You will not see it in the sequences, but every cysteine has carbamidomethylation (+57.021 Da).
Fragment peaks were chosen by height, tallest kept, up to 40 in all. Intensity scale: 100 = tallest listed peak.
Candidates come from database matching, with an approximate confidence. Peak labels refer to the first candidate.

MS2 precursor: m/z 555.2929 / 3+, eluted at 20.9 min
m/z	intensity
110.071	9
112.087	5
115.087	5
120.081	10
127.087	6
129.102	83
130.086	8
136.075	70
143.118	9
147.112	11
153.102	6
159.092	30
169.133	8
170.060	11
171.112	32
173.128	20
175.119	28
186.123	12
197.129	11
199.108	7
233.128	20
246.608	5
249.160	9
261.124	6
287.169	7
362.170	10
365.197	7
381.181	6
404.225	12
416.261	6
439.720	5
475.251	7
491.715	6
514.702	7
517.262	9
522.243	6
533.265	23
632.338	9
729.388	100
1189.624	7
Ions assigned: 112.087 (immonium R-NH3), 136.075 (immonium Y), 169.133 (internal PV-CO), 171.112 (a2+), 175.119 (y1+), 186.123 (internal GK), 197.129 (internal PV), 199.108 (b2+), 233.128 (internal PY-CO), 261.124 (internal PY), 287.169 (internal TGK), 362.170 (b3+), 365.197 (y7++), 404.225 (y4+), 475.251 (b4+), 533.265 (y5+), 632.338 (y6+), 729.388 (y7+), 1189.624 (y12+)
Possible peptides:
- TPYLSSTGKPVEAGTR - 0.99
PTMs: none | Formula: C72H118N20O25 | Calculated monoisotopic mass: 1662.8577 Da | Mass error: -0.5 ppm | Explained intensity: 59% | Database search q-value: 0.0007 | Source protein: Uncharacterized protein (PTTT1_LOCUS44547, A0A8J9TKQ0) | Position in protein: 50-65 | Species: Phaeodactylum tricornutum

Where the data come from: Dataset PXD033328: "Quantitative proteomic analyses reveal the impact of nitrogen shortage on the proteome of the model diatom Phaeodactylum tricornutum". Species sampled: Phaeodactylum tricornutum. The sample: strain: Pt1 CCMP2561; material: cells; time: 7 days. Proteolysis: trypsin. Mass spectrometer: Q Exactive HF. Fragmentation method: HCD.